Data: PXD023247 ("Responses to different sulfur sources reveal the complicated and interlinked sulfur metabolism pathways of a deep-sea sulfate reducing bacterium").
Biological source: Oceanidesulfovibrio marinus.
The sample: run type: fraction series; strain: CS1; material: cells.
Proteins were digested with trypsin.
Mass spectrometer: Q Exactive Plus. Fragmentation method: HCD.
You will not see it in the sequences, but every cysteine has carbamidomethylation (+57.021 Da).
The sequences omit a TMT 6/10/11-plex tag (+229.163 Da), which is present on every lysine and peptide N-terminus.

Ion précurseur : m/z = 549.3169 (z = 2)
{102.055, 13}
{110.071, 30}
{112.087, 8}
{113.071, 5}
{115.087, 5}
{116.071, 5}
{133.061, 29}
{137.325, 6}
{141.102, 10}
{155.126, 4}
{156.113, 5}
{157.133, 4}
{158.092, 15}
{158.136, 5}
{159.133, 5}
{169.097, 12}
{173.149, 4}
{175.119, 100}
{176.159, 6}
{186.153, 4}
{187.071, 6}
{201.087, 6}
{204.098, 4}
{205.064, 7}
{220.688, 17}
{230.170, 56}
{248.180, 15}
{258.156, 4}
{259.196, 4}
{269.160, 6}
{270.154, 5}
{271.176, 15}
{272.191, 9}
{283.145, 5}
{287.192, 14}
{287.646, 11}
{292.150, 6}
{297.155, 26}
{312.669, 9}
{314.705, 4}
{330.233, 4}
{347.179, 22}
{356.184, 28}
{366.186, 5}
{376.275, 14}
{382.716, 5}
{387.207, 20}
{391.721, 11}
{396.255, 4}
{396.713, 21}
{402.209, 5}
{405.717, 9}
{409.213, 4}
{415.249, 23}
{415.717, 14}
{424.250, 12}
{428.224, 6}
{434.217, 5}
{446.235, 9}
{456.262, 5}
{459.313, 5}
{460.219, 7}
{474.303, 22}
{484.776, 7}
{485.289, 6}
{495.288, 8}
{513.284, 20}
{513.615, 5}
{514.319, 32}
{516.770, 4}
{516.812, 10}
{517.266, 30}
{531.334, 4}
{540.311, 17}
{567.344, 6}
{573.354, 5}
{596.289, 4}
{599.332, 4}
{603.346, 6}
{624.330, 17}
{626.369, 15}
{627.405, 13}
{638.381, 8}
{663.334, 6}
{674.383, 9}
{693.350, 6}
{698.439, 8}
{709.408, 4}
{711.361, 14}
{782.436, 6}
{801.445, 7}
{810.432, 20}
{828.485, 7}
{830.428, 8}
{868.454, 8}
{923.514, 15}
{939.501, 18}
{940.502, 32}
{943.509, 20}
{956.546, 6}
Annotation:
175.119: y1+
474.303: y4+
603.346: y5+
674.383: y6+
287.192: b1+
424.250: b2+
495.288: b3+
624.330: b4+
312.669: b4++
711.361: b5+
356.184: b5++
810.432: b6+
405.717: b6++
923.514: b7+
158.092: y1-NH3+
271.176: y2-NH3+
693.350: b5-H2O+
347.179: b5-H2O++
396.713: b6-H2O++
259.196: a1+
396.255: a2+
782.436: a6+
540.311: p-H2O++
102.055: imm E
110.071: imm H
112.087: imm R-NH3
230.170: intact tag
Interpretation: GHAESVLR
ID confidence: high, 99%
Formula: C44[13C]4H81N14[15N]O14
Error: +0.0 ppm
Matched intensity: 42%
Protein match: Serine--tRNA ligase (serS, A0A6P1ZL60)